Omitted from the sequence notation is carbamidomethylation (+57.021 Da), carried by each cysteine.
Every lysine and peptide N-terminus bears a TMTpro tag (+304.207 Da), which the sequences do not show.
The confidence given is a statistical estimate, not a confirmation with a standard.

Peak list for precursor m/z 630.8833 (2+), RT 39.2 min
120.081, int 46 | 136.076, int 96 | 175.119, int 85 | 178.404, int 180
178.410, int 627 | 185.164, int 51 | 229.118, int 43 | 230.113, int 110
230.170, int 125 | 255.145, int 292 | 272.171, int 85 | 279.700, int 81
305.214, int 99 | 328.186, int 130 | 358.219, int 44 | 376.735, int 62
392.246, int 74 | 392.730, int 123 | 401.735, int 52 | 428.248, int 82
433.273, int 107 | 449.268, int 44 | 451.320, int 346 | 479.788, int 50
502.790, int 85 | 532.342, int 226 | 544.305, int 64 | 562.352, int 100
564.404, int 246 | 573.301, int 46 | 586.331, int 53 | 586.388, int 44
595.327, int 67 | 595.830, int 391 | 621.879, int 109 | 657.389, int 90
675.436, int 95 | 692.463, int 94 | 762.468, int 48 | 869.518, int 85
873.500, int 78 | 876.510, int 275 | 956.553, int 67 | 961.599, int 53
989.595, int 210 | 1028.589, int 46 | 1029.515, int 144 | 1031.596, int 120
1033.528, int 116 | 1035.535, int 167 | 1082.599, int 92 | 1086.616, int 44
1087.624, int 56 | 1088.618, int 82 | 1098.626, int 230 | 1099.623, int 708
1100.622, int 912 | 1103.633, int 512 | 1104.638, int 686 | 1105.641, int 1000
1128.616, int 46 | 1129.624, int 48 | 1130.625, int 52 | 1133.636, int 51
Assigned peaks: {"175.119": "y1", "255.145": "y2-NH3", "272.171": "y2", "305.214": "whole tag", "392.246": "b1", "449.268": "b2", "562.352": "b3", "586.331": "y6", "621.879": "prec-H2O^2", "675.436": "b4", "762.468": "b5", "869.518": "y9", "876.510": "b7", "961.599": "a8", "989.595": "b8"}
Top candidate: SGLLSGGLPR
Chance of being right: 0.90
Elemental formula: C49[13C]7H98N14[15N]2O16
Share of listed intensity explained: 16%
Bond coverage: 8 of 9
Protein: Beta-1,4-galactosyltransferase 7 (B4GALT7, Q9UBV7)
Measured neutral mass: 1259.752 Da

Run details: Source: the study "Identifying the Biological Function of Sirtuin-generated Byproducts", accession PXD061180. Sample source (organism): Homo sapiens. The sample: strain: HCT116; material: cell lysate; extract: soluble fraction after 48-58 °C heat gradient; multiplexed treatments: water control, O-acetyl-ADP-ribose, ADP-ribose, nicotinamide, NAD, AMP (1 mM each). Digest: trypsin. The measurements used Orbitrap Fusion Lumos as the mass spectrometer and HCD for fragmentation.